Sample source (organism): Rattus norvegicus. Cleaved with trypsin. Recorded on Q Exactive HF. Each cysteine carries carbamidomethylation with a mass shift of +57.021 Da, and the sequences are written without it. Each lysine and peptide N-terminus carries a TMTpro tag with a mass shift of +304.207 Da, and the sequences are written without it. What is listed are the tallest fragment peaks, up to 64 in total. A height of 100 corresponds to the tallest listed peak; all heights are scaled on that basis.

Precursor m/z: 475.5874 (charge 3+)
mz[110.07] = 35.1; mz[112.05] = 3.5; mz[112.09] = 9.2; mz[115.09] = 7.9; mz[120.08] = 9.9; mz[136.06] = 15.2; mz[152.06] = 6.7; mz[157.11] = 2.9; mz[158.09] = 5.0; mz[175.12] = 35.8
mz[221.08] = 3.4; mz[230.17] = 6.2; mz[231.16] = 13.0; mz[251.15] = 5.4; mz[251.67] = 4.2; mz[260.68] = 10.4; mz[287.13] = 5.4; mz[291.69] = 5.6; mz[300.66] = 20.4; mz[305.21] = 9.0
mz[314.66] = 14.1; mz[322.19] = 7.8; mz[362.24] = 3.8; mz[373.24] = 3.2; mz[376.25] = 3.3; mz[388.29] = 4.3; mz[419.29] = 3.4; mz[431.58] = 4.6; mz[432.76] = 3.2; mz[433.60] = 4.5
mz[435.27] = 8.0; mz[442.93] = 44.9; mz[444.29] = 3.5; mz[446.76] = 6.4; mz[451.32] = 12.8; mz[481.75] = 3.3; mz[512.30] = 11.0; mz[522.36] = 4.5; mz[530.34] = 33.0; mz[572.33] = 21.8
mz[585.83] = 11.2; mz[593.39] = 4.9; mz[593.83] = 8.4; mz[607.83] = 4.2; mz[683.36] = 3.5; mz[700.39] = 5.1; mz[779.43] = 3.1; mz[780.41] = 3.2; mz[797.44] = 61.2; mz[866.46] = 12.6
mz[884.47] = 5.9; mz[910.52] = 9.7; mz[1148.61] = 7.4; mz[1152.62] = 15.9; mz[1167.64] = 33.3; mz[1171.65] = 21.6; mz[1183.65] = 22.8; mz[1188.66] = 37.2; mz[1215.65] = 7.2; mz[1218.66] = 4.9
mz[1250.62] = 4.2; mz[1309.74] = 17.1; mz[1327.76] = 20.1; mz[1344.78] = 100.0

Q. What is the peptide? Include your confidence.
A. {"RS[Phospho]PQHLFR": "very high, 99%"}

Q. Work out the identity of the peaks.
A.
H immonium 110.07
R-NH3 immonium 112.09
F immonium 120.08
y1-H2O 157.11
y1-NH3 158.09
y1 175.12
b1 2+ 231.16
tag ion 305.21
b2 2+ 314.66
y2 322.19
y3 435.27
prec-H3PO4 3+ 442.93
b5-H3PO4 2+ 446.76
b2-H3PO4 530.34
y4 572.33
y5-NH3 683.36
y5 700.39
y6-NH3 780.41
y6 797.44
y7-H3PO4 866.46

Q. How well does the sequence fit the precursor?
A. The m/z should be 475.5876 in theory, so the error is -0.5 ppm.